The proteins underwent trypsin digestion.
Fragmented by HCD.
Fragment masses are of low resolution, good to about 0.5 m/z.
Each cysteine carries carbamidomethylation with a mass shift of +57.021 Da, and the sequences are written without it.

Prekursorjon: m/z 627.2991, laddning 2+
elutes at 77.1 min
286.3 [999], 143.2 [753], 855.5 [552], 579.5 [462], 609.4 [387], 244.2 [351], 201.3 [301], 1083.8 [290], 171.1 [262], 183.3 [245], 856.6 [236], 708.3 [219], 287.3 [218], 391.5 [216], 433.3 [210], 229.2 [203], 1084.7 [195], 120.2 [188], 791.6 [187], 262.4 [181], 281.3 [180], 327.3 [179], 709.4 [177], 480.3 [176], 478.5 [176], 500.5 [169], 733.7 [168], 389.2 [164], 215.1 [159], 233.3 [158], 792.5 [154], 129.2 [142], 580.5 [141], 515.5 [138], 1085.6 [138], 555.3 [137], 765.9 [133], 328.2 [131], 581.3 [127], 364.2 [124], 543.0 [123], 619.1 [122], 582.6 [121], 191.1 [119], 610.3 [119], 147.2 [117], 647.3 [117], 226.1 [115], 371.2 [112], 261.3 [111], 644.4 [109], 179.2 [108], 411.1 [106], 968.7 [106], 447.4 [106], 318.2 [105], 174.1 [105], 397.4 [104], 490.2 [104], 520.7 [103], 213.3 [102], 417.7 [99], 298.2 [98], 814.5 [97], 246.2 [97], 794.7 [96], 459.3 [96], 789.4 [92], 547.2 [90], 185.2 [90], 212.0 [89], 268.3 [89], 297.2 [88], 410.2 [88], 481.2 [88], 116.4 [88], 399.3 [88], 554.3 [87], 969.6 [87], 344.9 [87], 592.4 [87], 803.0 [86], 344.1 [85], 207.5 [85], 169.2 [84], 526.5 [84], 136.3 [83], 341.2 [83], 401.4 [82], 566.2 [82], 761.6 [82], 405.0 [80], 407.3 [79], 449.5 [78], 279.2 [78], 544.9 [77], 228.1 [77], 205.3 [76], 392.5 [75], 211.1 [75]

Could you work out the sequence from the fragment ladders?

The neutral mass of the precursor (m/z 627.2991, 2+) is 1252.584 Da.

In the y series, reading runs from the C-terminus and begins at water plus a proton (19.018):
y1 147.2: +128.2 = K/Q
y2 244.2: +97.0 = P
y3 391.5: +147.3 = a mass that would fit F, or M(+15.99)
y5 579.5: +188.0 = a gap, perhaps G + M, or S + T
y6 708.3: +128.8 = E
y7 855.5: +147.2 = F
y8 968.7: +113.2 = L/I
y9 1083.8: +115.1 = D
The whole peptide (MH+) lies 169.8 above the last y ion, matching a gap, perhaps A + V, or G + L/I

Starting from a proton (1.007), the b series reads from the N-terminus:
b2 171.1: +170.1 = a gap, perhaps A + V, or G + L/I
b3 286.3: +115.2 = D
b4 399.3: +113.0 = L/I

Putting the steps together: (170.1 Da)DLFE(188.0 Da)(147.3 Da)P(K/Q). This is not a full sequence. L = Leu or Ile.

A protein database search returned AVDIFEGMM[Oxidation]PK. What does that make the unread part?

- AV: calculated 170.106, observed 170.1
- GM: calculated 188.062, observed 188.0
- M[Oxidation]: calculated 147.035, observed 147.3
The whole peptide comes to 1252.583 Da, against 1252.584 measured.

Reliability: 85%
Lower-ranked matches: AVDIFEGM[Oxidation]MPK (confidence 15%)
What each peak is (top candidate):
* 147.2 = y1
* 244.2 = y2
* 391.5 = y3
* 579.5 = y5
* 708.3 = y6
* 855.5 = y7
* 968.7 = y8
* 1083.8 = y9
* 171.1 = b2
* 286.3 = b3
* 399.3 = b4
* 268.3 = b3-H2O
* 143.2 = a2
* 120.2 = F immonium
* 392.5 = y3 13C
* 580.5 = y5 13C
* 856.6 = y7 13C
* 1084.7 = y9 13C